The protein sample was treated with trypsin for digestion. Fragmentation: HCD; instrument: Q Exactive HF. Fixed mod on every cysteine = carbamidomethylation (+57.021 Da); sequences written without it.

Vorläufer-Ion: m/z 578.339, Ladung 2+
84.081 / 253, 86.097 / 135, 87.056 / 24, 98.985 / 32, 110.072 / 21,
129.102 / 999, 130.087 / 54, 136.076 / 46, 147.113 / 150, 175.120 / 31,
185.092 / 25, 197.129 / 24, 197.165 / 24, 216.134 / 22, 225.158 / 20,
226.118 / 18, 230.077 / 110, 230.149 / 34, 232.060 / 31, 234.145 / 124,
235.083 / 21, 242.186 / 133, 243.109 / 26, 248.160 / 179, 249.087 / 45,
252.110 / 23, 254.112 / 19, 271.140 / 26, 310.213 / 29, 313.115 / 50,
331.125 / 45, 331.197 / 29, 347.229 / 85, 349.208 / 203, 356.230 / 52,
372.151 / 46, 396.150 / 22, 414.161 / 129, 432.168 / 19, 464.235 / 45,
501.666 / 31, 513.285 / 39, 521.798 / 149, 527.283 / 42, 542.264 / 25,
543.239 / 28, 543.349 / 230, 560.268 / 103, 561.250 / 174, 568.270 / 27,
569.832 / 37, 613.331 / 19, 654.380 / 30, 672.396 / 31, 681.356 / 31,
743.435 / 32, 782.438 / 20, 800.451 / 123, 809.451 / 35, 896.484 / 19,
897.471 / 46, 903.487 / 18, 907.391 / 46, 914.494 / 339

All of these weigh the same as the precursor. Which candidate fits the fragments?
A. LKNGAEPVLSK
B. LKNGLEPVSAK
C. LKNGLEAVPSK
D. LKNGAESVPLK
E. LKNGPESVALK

Best fit: A

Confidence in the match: 0.99
Assigned peaks: y1 (147.113), y2 (234.145), y3 (347.229), y5 (543.349), y6 (672.396), y7 (743.435), y8 (800.451), y9 (914.494), y10^2 (521.798), b2 (242.186), b3 (356.230), b6 (613.331), b8 (809.451), y1-18 (129.102), y1-17 (130.087), y2-18 (216.134), y6-18 (654.380), y8-18 (782.438), y9-18 (896.484), y9-17 (897.471), y10-17^2 (513.285), b2-17 (225.158), p-17^2 (569.832), internal-NGA (243.109), internal-PVL (310.213), internal-NGAE (372.151), immonium K-17 (84.081), immonium L/I (86.097), immonium N (87.056)